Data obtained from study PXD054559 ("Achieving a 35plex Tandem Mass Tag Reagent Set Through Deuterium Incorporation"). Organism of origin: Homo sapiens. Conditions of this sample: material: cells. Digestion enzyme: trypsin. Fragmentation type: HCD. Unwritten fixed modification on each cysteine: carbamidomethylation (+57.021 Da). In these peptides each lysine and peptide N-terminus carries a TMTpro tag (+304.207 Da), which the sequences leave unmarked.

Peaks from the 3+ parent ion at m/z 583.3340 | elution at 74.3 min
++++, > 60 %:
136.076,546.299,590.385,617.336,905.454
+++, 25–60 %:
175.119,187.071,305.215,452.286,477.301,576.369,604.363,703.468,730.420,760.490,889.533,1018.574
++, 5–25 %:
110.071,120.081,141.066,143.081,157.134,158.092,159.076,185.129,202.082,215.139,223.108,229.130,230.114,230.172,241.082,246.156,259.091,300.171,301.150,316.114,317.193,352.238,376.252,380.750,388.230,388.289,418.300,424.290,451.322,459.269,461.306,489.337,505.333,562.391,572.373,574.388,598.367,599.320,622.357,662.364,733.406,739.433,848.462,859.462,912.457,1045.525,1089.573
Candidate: ATLLGEELASAAAAR [very high, 99%]
Modified residues: only the fixed ones
Intensity explained: 61%
Bonds covered: 14 of 14
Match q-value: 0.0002
From protein: Calcium-binding and coiled-coil domain-containing protein 1 (CALCOCO1, Q9P1Z2)
Organism: Homo sapiens
Measured neutral mass: 1746.980 Da
Residues whose order the peaks leave open: none
Peak assignments: 141.066 internal AS-H2O, 143.081 internal AA, 157.134 internal LA-CO, 158.092 y1-NH3, 159.076 internal AS, 175.119 y1, 185.129 internal LA, 187.071 internal GE, 215.139 internal TL, 229.130 y2-NH3, 230.114 internal ASA, 241.082 internal EE-H2O, 246.156 y2, 259.091 internal EE, 301.150 internal ASAA, 305.215 whole tag, 316.114 internal GEE, 317.193 y3, 376.252 b1, 388.230 y4, 459.269 y5, 477.301 b2, 546.299 y6, 562.391 a3, 572.373 b3-H2O, 590.385 b3, 599.320 y7-H2O, 617.336 y7, 703.468 b4, 730.420 y8, 760.490 b5, 859.462 y9, 889.533 b6, 1018.574 b7, 1045.525 y11